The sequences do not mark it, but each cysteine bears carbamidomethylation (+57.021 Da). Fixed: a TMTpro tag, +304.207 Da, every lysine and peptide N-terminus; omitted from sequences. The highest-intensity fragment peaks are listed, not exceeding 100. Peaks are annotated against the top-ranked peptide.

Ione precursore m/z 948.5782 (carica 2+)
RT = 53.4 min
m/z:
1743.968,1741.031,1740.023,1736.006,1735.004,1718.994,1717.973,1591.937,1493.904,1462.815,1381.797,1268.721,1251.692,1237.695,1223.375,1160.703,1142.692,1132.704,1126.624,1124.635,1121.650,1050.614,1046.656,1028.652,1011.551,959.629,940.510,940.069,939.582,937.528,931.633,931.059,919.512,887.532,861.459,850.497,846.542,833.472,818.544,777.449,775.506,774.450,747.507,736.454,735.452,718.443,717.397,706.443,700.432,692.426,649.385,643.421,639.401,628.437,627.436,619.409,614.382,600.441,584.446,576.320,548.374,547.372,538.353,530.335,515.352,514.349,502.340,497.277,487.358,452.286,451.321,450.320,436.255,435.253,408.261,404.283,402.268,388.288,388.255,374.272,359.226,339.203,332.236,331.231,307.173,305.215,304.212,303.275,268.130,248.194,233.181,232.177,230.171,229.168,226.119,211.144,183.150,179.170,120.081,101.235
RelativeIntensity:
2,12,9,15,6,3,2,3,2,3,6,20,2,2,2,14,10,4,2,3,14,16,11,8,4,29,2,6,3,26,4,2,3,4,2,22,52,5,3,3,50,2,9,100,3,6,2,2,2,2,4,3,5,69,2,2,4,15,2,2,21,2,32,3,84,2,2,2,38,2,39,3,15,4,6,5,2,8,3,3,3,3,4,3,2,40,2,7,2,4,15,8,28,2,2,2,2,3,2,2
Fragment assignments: Imm-F = 120.081, intact tag = 305.215, a1 = 374.272, b1 = 402.268, y1 = 451.321, a2 = 487.358, b2 = 515.352, y2 = 538.353, a3 = 600.441, b3 = 628.437, y3 = 639.401, y4-H2O = 718.443, y4 = 736.454, a4 = 747.507, b4 = 775.506, a5 = 818.544, y5-NH3 = 833.472, b5 = 846.542, y5 = 850.497, y6-H2O = 919.512, a6 = 931.633, y6 = 937.528, prec-NH3(2+) = 940.069, b6 = 959.629, b7-H2O = 1028.652, b7 = 1046.656, y7 = 1050.614, y8 = 1121.650, a8 = 1132.704, b8-H2O = 1142.692, b8 = 1160.703, y9-NH3 = 1251.692, y9 = 1268.721, y10 = 1381.797
Sequence: PIIFALSNPTSK
Assignment confidence: firm, 99%
Molecular formula: C76[13C]14H148N16[15N]4O23; Calculated mass: 1895.1377 Da; Cleavages seen: 11 of 11; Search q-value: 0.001; Order not shown by the fragments: none

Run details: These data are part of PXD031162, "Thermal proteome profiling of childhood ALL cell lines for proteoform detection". The sample under study is from Homo sapiens. Experimental condition: material: cells; health: childhood B cell precursor acute lymphoblastic leukemia; extract: soluble protein after heat treatment; fraction: 56. The peptides result from digestion with trypsin. The mass spectrometer used was Q Exactive HF, with HCD as the fragmentation method.